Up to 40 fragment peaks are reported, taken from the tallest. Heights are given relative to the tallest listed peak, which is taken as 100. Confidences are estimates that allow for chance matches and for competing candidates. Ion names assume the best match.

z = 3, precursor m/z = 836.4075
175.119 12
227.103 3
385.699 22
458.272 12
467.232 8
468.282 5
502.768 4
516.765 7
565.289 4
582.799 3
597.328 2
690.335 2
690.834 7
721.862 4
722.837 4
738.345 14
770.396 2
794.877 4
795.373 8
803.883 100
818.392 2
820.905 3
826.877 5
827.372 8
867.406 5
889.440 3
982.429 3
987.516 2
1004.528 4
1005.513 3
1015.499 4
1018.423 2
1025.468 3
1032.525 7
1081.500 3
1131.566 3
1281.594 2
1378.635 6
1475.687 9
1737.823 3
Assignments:
y1 175.119
y4 458.272
y7 867.406
y8 982.429
y9 1081.500
y12 1378.635
y13 1475.687
y13 2+ 738.345
y15 1737.823
b7 770.396
b7 2+ 385.699
b8 2+ 467.232
b9 1032.525
b9 2+ 516.765
b10 2+ 565.289
b15 2+ 820.905
b18 2+ 1025.468
b9-NH3 1015.499
a9 1004.528
Ranked matches:
1. RRGGEVDYVPPAEVDYMDVSPR - 0.90
Formula: C108H167N31O36S | Matched intensity: 42% | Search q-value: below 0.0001 | From protein: DNA-directed RNA polymerase beta subunit (rpoB, A0MYV7) | Stretches of unproven order: R1-D7, P11-E13, Y16-D18, V19-P21

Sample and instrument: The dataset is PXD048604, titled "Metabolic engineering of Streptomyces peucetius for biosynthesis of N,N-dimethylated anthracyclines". Taxonomy: Streptomyces peucetius subsp. caesius. The proteins were cleaved with trypsin. The measurements used Q Exactive HF as the mass spectrometer and HCD for fragmentation.